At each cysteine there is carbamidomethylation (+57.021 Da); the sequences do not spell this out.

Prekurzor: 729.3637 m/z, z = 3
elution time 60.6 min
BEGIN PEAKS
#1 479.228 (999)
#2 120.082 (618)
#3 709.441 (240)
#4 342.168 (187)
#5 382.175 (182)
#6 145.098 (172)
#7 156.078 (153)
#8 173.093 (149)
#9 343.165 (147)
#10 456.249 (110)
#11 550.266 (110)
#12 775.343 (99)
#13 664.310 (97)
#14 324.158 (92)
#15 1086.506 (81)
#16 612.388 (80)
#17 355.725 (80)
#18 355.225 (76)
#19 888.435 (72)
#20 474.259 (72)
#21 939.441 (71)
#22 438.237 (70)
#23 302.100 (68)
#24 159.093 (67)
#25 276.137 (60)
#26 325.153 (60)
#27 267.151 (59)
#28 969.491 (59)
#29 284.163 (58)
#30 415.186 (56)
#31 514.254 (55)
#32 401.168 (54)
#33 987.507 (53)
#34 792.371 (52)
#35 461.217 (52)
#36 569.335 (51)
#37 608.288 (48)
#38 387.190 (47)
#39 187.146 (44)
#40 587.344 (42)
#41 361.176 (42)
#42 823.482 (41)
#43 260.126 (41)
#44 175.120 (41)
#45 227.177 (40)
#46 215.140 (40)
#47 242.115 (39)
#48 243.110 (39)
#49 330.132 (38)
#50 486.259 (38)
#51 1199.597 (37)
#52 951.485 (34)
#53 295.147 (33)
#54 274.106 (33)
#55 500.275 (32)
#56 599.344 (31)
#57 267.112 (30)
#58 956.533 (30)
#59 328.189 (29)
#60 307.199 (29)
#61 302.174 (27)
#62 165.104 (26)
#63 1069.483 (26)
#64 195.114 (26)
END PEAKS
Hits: {"TASTIIADDVIFFQNAPPEH": "99%"}
Molecular formula: C99H148N24O32
Error: +0.1 ppm
Intensity explained: 77%
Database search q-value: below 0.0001
From protein: Single-stranded DNA-binding protein, mitochondrial (LOC113508427, A0A7E5X262)
Location: 127-146
Species: Trichoplusia ni
Order taken from the database: T1-A2, A7-D9, P18-E19
Fragment assignments: {"immonium F": 120.082, "a2": 145.098, "y1": 156.078, "b2": 173.093, "int(TI-CO)": 187.146, "int(PP)": 195.114, "int(TI)": 215.140, "int(II)": 227.177, "b3-H2O": 242.115, "int(QN)": 243.110, "b3": 260.126, "y2-H2O": 267.112, "int(FF-CO)": 267.151, "int(FQ)": 276.137, "int(STI-H2O)": 284.163, "int(FF)": 295.147, "int(ADD)": 302.100, "int(STI)": 302.174, "int(PPE)": 324.158, "int(DVI)": 328.189, "int(DDV)": 330.132, "b4-H2O": 343.165, "b4": 361.176, "y3": 382.175, "int(ADDV)": 401.168, "int(IADD)": 415.186, "b5-H2O": 456.249, "y4-H2O": 461.217, "b5": 474.259, "y4": 479.228, "y5": 550.266, "b6-H2O": 569.335, "b6": 587.344, "y6": 664.310, "y7-NH3": 775.343, "y7": 792.371, "b9": 888.435, "y8": 939.441, "b10-H2O": 969.491, "b10": 987.507, "y9-NH3": 1069.483, "y9": 1086.506, "y10": 1199.597}

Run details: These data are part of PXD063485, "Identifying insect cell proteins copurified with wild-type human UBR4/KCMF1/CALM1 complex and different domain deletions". The biological material was derived from Trichoplusia ni. The sample: strain: High Five cells; material: purified recombinant human UBR4/KCMF1/CALM1 complex with copurified insect proteins; extract: HisTrap affinity and size-exclusion purification. The protease used was trypsin. MS instrument: Orbitrap Exploris 480 | fragmentation: HCD.